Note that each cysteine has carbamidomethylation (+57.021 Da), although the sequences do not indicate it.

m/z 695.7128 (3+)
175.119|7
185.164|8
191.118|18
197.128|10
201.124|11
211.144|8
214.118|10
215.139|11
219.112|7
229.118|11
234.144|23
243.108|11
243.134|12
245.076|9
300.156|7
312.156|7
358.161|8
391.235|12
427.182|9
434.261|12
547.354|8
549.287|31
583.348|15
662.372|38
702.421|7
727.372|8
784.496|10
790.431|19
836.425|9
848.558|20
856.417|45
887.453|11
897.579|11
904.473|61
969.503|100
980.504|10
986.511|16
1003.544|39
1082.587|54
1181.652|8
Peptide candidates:
  KPTWVDELIVNQIDTVSK | 0.99
Modifications: none; Backbone bonds with an ion: 10 of 17; Protein match: Hydrogenase large subunit (mbhL1, O66895); Species: Aquifex aeolicus; Precursor neutral mass: 2084.117 Da; Order not fixed by the main ion series: K1-D6, T15-V16, S17-K18
What each peak is:
201.124 TV internal
214.118 VN internal
215.139 EL-CO internal
229.118 ID internal
234.144 y2
243.108 NQ internal
243.134 EL internal
245.076 DE internal
358.161 DEL internal
434.261 y4
549.287 y5
662.372 y6
727.372 b6
790.431 y7
856.417 b7
887.453 y8-NH3
904.473 y8
969.503 b8
986.511 y9-NH3
1003.544 y9
1082.587 b9
1181.652 b10

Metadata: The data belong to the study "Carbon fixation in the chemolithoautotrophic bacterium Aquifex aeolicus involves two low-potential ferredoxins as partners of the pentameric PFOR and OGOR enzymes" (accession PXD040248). Material from Aquifex aeolicus was analysed. Sample details: strain: VF5; material: cells; medium: SME mineral medium with thiosulfate under H2/CO2; time: late exponential phase; extract: total protein extract (5% SDS), S-Trap digestion. Cleaved with trypsin. How were the spectra acquired? On Q Exactive, using HCD.